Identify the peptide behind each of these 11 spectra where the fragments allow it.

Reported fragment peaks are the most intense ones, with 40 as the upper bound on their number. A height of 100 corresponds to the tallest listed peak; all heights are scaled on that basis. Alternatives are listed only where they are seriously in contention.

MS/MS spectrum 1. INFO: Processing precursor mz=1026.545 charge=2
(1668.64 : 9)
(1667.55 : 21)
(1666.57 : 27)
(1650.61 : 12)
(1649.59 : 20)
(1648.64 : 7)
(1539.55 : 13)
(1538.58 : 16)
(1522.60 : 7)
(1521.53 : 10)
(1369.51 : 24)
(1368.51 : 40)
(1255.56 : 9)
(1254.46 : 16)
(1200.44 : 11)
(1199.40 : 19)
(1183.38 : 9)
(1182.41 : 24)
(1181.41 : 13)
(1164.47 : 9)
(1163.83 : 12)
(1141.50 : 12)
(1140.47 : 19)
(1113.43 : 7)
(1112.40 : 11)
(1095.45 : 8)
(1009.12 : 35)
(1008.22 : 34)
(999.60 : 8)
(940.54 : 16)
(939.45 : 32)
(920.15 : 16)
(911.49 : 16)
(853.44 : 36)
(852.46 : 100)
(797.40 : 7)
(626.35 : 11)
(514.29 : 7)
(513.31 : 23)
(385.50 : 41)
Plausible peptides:
* IVLDEINNNSSPELQPLR via the M+1 peak, very likely, 95%
Fragment ions: 513.31 [y4], 626.35 [y5], 852.46 [y7], 939.45 [y8], 1140.47 [y10], 1254.46 [y11], 1368.51 [y12], 920.15 [y16++], 797.40 [b7], 911.49 [b8], 1112.40 [b10], 1199.40 [b11], 1538.58 [b14], 1666.57 [b15], 1095.45 [b10-NH3], 1181.41 [b11-H2O], 1182.41 [b11-NH3], 1521.53 [b14-NH3], 1648.64 [b15-H2O], 1649.59 [b15-NH3], 514.29 [y4 isotope], 853.44 [y7 isotope], 940.54 [y8 isotope], 1113.43 [b10 isotope], 1141.50 [y10 isotope], 1183.38 [b11-NH3 isotope], 1200.44 [b11 isotope], 1255.56 [y11 isotope], 1369.51 [y12 isotope], 1522.60 [b14-NH3 isotope], 1539.55 [b14 isotope], 1650.61 [b15-NH3 isotope], 1667.55 [b15 isotope]

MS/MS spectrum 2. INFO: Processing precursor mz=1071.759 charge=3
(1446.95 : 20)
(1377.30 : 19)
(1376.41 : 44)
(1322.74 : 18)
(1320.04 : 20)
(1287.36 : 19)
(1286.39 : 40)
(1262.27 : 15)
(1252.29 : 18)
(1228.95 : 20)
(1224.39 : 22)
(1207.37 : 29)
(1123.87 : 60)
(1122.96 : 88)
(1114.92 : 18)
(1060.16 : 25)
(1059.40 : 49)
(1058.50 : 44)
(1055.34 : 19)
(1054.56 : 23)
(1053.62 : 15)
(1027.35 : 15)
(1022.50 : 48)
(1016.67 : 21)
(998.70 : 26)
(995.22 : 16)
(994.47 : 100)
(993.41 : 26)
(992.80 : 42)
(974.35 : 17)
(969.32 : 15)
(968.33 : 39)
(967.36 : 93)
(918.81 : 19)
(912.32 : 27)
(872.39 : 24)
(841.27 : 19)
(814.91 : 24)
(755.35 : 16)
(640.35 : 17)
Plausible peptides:
* MAQEDHEAGYEDHDDEDQEPDDAHLTAK via the M+2 peak, very likely, 90%
Fragment ions: 640.35 [y6], 755.35 [y7], 967.36 [y9], 1224.39 [y11], 918.81 [y16++], 841.27 [b7], 912.32 [b8], 814.91 [b14++], 872.39 [b15++], 994.47 [b17++], 1058.50 [b18++], 1122.96 [b19++], 1228.95 [b21++], 1286.39 [b22++], 1446.95 [b25++], 1022.50 [b27+++], 1376.41 [b12 or y24++], 968.33 [y9 isotope]

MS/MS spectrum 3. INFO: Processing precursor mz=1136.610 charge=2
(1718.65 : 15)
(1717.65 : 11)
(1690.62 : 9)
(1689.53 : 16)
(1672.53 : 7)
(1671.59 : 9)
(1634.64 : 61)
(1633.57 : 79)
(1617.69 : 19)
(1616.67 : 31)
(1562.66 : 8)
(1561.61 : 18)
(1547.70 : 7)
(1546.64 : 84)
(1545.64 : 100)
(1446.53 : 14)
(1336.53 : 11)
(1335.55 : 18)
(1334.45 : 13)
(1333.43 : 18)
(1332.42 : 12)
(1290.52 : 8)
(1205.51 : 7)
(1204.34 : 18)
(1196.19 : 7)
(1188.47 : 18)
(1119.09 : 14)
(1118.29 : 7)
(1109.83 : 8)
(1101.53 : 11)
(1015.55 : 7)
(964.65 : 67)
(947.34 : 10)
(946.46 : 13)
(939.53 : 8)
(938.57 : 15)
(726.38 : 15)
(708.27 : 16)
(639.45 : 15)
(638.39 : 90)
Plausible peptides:
* DVEPITAPIFSYSNVPGPLVR via the M+1 peak, very likely, 90%
Fragment ions: 638.39 [y6], 938.57 [y9], 1101.53 [y10], 1188.47 [y11], 1335.55 [y12], 1545.64 [y14], 1616.67 [y15], 1717.65 [y16], 964.65 [y18++], 726.38 [b7], 1333.43 [b12], 1633.57 [b15], 708.27 [b7-H2O], 639.45 [y6 isotope], 939.53 [y9 isotope], 1334.45 [b12 isotope], 1336.53 [y12 isotope], 1546.64 [y14 isotope], 1617.69 [y15 isotope], 1634.64 [b15 isotope]

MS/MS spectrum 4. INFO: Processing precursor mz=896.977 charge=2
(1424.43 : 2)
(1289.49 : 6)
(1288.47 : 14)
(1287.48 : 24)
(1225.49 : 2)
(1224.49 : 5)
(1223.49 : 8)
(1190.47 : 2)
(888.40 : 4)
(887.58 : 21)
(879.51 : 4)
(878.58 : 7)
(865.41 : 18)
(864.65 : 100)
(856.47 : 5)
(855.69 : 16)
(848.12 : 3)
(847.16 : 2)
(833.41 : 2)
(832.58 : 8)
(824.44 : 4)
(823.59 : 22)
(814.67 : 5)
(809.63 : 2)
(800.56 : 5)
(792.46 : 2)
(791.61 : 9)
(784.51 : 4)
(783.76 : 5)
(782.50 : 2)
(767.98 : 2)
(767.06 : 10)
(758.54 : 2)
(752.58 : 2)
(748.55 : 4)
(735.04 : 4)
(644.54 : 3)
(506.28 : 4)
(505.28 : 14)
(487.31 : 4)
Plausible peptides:
* KPAAHPPTATM[Oxidation]VNEAIK via the M+1 peak, near certain, 99%
Fragment ions: 1190.47 [y11], 1287.48 [y12], 644.54 [y12++], 748.55 [y14++], 832.58 [y16++], 505.28 [b5], 800.56 [b8], 767.06 [b15++], 487.31 [b5-H2O], 782.50 [b8-H2O], 823.59 [b16++ or y16-H2O++], 887.58 [precursor-H2O++], 506.28 [b5 isotope], 1288.47 [y12 isotope]

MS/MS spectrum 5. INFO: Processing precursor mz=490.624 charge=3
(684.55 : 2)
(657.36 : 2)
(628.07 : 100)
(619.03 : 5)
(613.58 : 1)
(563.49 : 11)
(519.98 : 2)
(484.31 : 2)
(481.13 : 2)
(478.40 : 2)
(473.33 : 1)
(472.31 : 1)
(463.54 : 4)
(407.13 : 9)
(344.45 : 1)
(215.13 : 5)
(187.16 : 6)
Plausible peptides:
* TLESLLPPRPAFK via the M+1 peak, near certain, 99%
Fragment ions: 407.13 [y7++], 463.54 [y8++], 519.98 [y9++], 563.49 [y10++], 628.07 [y11++], 215.13 [b2], 657.36 [b6], 619.03 [y11-H2O++], 187.16 [a2]

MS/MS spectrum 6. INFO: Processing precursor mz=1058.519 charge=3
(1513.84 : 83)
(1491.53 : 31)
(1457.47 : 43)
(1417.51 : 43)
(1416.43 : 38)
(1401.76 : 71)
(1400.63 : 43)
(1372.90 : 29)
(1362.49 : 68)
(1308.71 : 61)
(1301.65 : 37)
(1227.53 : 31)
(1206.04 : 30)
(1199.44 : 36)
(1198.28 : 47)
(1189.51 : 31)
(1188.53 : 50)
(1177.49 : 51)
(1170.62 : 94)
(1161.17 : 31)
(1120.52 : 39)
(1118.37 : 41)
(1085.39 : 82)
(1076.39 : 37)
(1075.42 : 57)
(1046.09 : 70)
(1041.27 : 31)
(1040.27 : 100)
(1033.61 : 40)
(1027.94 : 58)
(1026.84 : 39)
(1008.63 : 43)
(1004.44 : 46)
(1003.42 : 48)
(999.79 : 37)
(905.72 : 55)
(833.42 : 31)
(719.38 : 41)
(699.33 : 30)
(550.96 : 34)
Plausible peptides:
* LSNLEYLGLDMIEAGNDFGPGTSYGNALIK via the M+1 peak, very likely, 90%
Fragment ions: 1120.52 [y11], 1177.49 [y12], 905.72 [y18++], 1027.94 [y20++], 1085.39 [y21++], 1170.62 [y23++], 1227.53 [y24++], 1308.71 [y25++], 1372.90 [y26++], 833.42 [b7], 1003.42 [b9], 1118.37 [b10], 1362.49 [b12], 1026.84 [b19++], 1075.42 [b20++], 1198.28 [b23++], 1400.63 [b27++], 1457.47 [b28++], 1513.84 [b29++]

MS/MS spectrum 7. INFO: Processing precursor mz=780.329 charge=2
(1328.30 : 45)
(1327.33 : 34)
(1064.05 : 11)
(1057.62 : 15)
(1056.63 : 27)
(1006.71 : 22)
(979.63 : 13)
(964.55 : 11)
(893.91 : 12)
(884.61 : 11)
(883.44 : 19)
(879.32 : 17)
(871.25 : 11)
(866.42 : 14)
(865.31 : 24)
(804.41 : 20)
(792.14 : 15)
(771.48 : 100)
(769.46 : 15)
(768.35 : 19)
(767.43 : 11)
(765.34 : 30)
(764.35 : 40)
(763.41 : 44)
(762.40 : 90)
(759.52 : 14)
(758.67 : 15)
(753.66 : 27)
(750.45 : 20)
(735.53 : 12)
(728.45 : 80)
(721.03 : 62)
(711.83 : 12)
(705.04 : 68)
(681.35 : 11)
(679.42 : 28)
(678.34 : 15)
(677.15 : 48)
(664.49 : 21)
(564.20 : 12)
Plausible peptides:
* AIC[Methylthio]DDLDSTFAELT, very likely, 85%
Fragment ions: 681.35 [y6], 768.35 [y7], 883.44 [y8], 564.20 [b5], 677.15 [b6], 792.14 [b7], 879.32 [b8], 1327.33 [b12], 865.31 [y8-H2O], 771.48 [precursor-H2O++], 678.34 [b6 isotope], 866.42 [y8-H2O isotope], 884.61 [y8 isotope]

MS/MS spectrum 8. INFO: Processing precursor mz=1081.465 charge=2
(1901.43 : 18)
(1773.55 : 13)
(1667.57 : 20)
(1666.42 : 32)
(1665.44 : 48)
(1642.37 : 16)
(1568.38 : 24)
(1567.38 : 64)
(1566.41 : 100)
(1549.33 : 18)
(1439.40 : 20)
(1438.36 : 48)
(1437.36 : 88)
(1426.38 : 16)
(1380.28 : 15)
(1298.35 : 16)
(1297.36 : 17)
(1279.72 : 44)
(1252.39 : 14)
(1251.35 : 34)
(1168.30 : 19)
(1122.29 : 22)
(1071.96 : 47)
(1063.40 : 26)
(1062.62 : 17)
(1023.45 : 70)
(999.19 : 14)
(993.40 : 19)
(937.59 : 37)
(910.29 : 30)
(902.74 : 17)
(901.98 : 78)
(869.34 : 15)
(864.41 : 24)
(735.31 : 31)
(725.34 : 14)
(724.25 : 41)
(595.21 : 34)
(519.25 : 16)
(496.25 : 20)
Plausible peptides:
* DTAAHVEGEEEEESEMQLK via the M+1 peak, near certain, 99%
Fragment ions: 519.25 [y4], 735.31 [y6], 864.41 [y7], 993.40 [y8], 1122.29 [y9], 1251.35 [y10], 1380.28 [y11], 1437.36 [y12], 1566.41 [y13], 1665.44 [y14], 901.98 [y15++], 937.59 [y16++], 1023.45 [y18++], 496.25 [b5], 595.21 [b6], 724.25 [b7], 910.29 [b9], 1168.30 [b11], 1297.36 [b12], 1426.38 [b13], 1642.37 [b15], 1773.55 [b16], 1901.43 [b17], 1071.96 [precursor-H2O++], 725.34 [b7 isotope], 1252.39 [y10 isotope], 1298.35 [b12 isotope], 1438.36 [y12 isotope], 1567.38 [y13 isotope], 1666.42 [y14 isotope]

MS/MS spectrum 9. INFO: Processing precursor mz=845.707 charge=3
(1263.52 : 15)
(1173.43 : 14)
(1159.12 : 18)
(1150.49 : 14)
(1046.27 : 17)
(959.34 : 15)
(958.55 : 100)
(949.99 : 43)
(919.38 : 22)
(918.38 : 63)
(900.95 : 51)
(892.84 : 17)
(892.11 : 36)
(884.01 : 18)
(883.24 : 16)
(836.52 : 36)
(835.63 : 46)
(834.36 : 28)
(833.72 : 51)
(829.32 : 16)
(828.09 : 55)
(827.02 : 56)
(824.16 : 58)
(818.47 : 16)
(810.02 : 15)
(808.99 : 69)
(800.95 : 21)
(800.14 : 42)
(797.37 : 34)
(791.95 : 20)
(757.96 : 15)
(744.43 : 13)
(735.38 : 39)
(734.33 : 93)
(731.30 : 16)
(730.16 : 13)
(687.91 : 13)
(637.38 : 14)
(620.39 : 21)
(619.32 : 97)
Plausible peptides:
* SFNVHGEDATDNSNQAIN[Deamidated]GSEQAK via the M+1 peak, toss-up, 55%
Fragment ions: 619.32 [y6], 734.33 [y7], 918.38 [y9], 1046.27 [y10], 1173.43 [b11], 687.91 [b13++], 808.99 [b15++], 900.95 [b17++], 958.55 [b18++], 1159.12 [b22++], 620.39 [y6 isotope], 735.38 [y7 isotope], 919.38 [y9 isotope]

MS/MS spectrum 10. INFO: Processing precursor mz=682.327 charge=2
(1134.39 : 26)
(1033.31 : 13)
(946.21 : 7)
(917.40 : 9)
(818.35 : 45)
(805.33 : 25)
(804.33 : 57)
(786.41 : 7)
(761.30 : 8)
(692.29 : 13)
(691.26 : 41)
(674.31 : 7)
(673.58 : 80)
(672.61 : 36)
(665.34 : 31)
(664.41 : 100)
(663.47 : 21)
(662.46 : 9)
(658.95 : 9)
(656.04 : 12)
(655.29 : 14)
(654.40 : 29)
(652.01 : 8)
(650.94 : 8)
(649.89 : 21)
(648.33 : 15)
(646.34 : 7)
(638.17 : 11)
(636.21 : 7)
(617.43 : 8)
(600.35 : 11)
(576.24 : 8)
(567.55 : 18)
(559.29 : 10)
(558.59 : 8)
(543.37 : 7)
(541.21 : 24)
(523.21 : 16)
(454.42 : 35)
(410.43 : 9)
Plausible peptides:
* ENTTIIDGAGSER via the M+1 peak, very likely, 90%
Fragment ions: 576.24 [y6], 691.26 [y7], 804.33 [y8], 917.40 [y9], 617.43 [y12++], 559.29 [b5], 674.31 [y7-NH3], 786.41 [y8-H2O], 541.21 [b5-H2O], 654.40 [b6-H2O], 672.61 [precursor-H2O++], 692.29 [y7 isotope], 805.33 [y8 isotope]

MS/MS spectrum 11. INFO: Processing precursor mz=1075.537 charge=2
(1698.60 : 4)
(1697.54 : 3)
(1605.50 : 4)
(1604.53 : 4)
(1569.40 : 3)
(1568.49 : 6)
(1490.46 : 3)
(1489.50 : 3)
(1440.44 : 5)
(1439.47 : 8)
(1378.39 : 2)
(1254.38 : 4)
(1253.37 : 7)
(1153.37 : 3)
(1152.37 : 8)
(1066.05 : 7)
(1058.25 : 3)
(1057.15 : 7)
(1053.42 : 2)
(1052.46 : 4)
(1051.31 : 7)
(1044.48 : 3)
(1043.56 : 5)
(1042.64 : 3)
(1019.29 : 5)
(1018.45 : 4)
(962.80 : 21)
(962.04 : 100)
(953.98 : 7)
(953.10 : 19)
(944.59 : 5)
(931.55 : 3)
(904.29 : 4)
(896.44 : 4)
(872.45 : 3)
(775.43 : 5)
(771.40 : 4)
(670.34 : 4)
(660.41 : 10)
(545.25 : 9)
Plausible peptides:
* ILPKEEWTTFEDDQKNR via the M+1 peak, near certain, 99%
Fragment ions: 545.25 [y4], 660.41 [y5], 904.29 [y7], 1051.31 [y8], 1152.37 [y9], 1253.37 [y10], 1439.47 [y11], 1568.49 [y12], 1697.54 [y13], 962.04 [y15++], 1018.45 [y16++], 896.44 [b7], 1489.50 [b12], 1604.53 [b13], 953.10 [y15-H2O++], 1066.05 [precursor-H2O++], 1052.46 [y8 isotope], 1153.37 [y9 isotope], 1254.38 [y10 isotope], 1440.44 [y11 isotope], 1490.46 [b12 isotope], 1569.40 [y12 isotope], 1605.50 [b13 isotope], 1698.60 [y13 isotope]

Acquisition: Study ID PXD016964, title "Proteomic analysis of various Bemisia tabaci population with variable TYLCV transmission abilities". Taxon: Bemisia tabaci. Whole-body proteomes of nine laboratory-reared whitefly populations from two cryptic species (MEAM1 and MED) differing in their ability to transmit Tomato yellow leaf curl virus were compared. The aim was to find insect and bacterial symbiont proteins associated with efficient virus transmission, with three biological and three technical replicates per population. The protease here was trypsin. Acquisition was done on LTQ Orbitrap Velos. Fragment m/z values are accurate only to about 0.5.